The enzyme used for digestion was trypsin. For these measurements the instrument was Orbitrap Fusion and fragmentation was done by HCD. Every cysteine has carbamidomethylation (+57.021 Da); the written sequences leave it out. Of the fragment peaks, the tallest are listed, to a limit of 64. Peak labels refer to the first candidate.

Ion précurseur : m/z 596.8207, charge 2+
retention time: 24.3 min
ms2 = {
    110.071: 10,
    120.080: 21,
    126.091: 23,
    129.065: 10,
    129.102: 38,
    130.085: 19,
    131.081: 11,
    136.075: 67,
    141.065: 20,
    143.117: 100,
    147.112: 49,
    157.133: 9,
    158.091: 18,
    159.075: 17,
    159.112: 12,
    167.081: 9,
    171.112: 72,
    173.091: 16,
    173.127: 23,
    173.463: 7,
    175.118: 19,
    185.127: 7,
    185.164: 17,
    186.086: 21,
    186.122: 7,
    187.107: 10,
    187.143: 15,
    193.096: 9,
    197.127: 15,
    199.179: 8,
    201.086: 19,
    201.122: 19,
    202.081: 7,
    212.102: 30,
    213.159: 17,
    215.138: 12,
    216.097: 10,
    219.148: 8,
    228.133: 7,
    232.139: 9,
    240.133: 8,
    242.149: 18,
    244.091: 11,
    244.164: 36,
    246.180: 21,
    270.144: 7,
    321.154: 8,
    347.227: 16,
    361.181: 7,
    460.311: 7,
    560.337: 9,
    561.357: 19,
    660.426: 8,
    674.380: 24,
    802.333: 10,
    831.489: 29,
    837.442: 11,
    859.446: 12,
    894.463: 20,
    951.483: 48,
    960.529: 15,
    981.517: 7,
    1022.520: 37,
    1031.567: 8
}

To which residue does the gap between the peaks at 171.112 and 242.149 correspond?
The difference is 71.037, which corresponds to alanine (A), residue mass 71.037.

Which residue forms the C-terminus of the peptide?
Lysine (K)

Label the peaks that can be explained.
147.112 is y1; 246.180 is y2; 560.337 is y5; 674.380 is y6; 837.442 is y7; 894.463 is y8; 951.483 is y9; 1022.520 is y10; 171.112 is b2; 242.149 is b3; 129.102 is y1-H2O; 130.085 is y1-NH3; 143.117 is a2; 129.065 is AG internal; 157.133 is LA-CO internal; 185.127 is LA internal; 185.164 is IV-CO internal; 186.086 is AGG internal; 202.081 is NS internal; 213.159 is IV internal; 228.133 is NI internal; 136.075 is Imm-Y

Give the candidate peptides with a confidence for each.
GLAGGYNSNIVK
Estimated confidence: firm, 99%
Alternative assignments: n/a